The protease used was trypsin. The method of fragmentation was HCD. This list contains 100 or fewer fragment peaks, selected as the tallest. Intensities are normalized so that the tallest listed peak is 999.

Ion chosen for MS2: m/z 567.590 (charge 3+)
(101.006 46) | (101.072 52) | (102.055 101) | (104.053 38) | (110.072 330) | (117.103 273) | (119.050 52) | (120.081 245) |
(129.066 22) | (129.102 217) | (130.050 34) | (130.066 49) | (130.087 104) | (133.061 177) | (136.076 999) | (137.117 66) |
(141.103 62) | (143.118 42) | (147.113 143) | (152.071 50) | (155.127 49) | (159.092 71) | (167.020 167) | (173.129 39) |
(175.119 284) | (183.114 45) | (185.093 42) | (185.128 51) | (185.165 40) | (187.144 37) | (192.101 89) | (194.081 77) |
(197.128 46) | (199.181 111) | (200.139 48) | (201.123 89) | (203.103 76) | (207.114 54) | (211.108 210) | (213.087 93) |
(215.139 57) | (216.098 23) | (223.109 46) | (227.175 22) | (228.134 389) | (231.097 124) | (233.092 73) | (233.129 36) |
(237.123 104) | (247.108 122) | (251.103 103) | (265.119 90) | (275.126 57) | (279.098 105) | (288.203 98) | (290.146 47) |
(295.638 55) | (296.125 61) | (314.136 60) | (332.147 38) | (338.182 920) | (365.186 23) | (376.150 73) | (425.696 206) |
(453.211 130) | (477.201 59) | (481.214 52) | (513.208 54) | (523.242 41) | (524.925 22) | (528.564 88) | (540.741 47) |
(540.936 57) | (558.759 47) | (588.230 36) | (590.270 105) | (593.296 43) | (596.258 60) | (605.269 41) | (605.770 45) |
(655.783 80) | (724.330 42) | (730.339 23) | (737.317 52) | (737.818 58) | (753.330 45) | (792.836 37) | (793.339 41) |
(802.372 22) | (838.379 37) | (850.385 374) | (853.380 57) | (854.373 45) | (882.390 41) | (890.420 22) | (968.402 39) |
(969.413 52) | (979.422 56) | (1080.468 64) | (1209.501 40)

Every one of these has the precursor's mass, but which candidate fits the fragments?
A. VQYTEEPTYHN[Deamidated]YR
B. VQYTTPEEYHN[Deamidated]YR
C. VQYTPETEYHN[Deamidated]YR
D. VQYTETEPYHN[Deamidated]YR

D, i.e. VQYTETEPYHN[Deamidated]YR. Compare the matched b and y ions: 14 for A, 13 for B, 12 for C and 16 for D.

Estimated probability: 99%
Fragment annotation: 175.119: y1; 338.182: y2; 453.211: y3; 590.270: y4; 295.638: y4++; 753.330: y5; 850.385: y6; 425.696: y6++; 979.422: y7; 1080.468: y8; 540.741: y8++; 1209.501: y9; 605.269: y9++; 655.783: y10++; 737.317: y11++; 228.134: b2; 481.214: y7-H2O++; 596.258: y9-H2O++; 792.836: y12-NH3++; 211.108: b2-NH3; 200.139: a2; 203.103: int(TE-CO); 213.087: int(TE-H2O); 231.097: int(TE); 237.123: int(YT-CO); 247.108: int(YT-H2O); 251.103: int(N[Deamidated]Y-CO); 265.119: int(YT); 279.098: int(N[Deamidated]Y); 314.136: int(TET-H2O); 332.147: int(TET); 513.208: int(PYHN[Deamidated]); 101.072: imm Q; 102.055: imm E; 110.072: imm H; 136.076: imm Y; 605.770: y9++ isotope; 737.818: y11++ isotope; 793.339: y12-NH3++ isotope